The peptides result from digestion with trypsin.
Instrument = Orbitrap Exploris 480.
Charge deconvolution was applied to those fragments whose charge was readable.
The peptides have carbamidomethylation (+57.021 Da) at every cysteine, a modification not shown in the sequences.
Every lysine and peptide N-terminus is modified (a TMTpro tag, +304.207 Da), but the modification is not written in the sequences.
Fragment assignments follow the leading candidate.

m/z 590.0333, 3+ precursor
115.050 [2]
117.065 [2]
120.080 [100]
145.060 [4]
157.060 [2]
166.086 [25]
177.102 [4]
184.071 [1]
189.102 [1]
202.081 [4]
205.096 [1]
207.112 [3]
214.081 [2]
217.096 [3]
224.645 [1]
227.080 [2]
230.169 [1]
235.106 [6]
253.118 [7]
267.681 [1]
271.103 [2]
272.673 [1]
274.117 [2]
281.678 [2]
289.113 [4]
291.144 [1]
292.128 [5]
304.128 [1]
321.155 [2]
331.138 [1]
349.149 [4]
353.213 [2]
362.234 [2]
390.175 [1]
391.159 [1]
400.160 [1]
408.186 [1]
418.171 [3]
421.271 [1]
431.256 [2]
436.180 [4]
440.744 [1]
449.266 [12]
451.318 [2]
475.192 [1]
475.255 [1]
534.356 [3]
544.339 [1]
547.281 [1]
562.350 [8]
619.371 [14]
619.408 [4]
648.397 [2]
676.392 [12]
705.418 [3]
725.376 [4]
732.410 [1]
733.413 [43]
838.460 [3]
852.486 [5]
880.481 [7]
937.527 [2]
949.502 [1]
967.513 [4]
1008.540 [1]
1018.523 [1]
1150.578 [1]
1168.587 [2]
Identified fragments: 451.318 y1+, 619.408 y3+, 725.376 b4+, 838.460 b5+, 937.527 b6+, 475.255 internal-FDLV, 120.080 imm. F
Assignment: TGFDLVVIPAK
Certainty: 55%
Precursor neutral mass: 1767.078 Da